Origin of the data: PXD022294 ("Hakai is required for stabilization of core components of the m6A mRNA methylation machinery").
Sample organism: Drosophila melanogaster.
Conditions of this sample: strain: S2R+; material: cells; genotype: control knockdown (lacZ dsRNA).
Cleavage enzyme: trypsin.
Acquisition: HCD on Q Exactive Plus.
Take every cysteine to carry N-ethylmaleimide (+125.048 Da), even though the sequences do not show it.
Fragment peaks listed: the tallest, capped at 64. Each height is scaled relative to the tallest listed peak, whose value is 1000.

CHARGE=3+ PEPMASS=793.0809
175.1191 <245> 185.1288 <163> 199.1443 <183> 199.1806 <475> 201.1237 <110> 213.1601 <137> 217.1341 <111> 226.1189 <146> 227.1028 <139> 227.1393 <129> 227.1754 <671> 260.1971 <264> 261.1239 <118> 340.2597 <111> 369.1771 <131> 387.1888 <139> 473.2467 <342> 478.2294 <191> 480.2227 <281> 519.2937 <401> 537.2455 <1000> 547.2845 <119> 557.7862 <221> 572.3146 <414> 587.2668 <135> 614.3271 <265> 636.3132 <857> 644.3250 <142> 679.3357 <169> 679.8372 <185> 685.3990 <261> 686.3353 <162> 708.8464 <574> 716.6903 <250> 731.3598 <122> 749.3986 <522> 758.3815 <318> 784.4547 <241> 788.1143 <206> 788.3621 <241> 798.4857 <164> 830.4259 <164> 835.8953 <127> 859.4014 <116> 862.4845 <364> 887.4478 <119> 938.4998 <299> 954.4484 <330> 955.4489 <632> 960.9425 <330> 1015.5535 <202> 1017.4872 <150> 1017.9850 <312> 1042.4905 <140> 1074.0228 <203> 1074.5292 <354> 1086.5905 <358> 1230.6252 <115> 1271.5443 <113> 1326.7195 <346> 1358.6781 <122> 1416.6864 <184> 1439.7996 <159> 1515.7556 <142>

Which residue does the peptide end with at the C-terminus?
Arginine, symbol R.

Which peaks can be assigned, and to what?
175.1191 = y1 +R, 480.2227 = y4 +GM[Oxidation]T, 537.2455 = y5 +G, 636.3132 = y6 +V, 749.3986 = y7 +L, 862.4845 = y8 +L, 185.1288 = b2 +AL, 387.1888 = b4 +SD, 587.2668 = b6 +AE, 686.3353 = b7 +V, 1230.6252 = b12, 644.3250 = b13++ +G, 1416.6864 = b14 +E, 708.8464 = b14++, 1515.7556 = b15 +V, 758.3815 = b15++, 473.2467 = y5-CH4SO, 572.3146 = y6-CH4SO, 685.3990 = y7-CH4SO, 798.4857 = y8-CH4SO, 369.1771 = b4-H2O

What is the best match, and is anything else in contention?
ALSDAEVSKSEIGEVLLVGGM[Oxidation]TR - 99%

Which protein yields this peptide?
Heat shock 70 kDa protein cognate 5 (Hsc70-5, P29845), residues 369 to 391.

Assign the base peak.
m/z 537.2455 = y5; the last 5 residues (GGMTR), charge 1+.

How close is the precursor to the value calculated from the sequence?
Error +0.1 ppm vs. calculated m/z 793.0808.